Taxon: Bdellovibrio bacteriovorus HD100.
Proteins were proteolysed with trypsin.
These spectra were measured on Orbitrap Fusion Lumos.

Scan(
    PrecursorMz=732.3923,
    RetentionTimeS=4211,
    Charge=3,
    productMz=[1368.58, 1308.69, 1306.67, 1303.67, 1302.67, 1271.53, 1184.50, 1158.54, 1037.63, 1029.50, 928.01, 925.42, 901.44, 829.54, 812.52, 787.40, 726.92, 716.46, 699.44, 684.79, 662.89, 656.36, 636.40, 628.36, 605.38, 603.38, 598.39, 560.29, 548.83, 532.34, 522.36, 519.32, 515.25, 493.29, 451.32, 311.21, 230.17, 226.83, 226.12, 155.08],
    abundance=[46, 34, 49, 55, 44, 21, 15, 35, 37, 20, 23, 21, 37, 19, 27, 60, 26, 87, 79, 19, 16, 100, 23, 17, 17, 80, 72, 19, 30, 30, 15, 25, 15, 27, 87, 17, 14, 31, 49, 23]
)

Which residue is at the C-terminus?
That is lysine (K).

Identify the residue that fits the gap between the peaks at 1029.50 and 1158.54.
The peaks are 129.04 apart, matching glutamate (E) with residue mass 129.04.

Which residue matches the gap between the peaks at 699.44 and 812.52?
The gap amounts to 113.08; the matching residue is leucine or isoleucine (L/I) at residue mass 113.08.

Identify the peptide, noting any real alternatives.
(tmtpro)-STYMNQEPGALTFK(tmtpro)
Confidence: 0.99

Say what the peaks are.
| m/z | ion |
|---|---|
| 451.32 | y1 |
| 598.39 | y2 |
| 699.44 | y3 |
| 812.52 | y4 |
| 1037.63 | y7 |
| 519.32 | y7 2+ |
| 493.29 | b2 |
| 656.36 | b3 |
| 787.40 | b4 |
| 901.44 | b5 |
| 1029.50 | b6 |
| 1158.54 | b7 |
| 628.36 | a3 |
| 155.08 | int PG |
| 226.12 | int PGA |
Likely co-fragmented peptide: (tmtpro)-NLALLPSGSDSYDTFHR (3+), giving b2 532.34, y4 560.29, b3 603.38, b4 716.46, b5 829.54, y7 925.42, y10 1184.50, y11 1271.53, y12 1368.58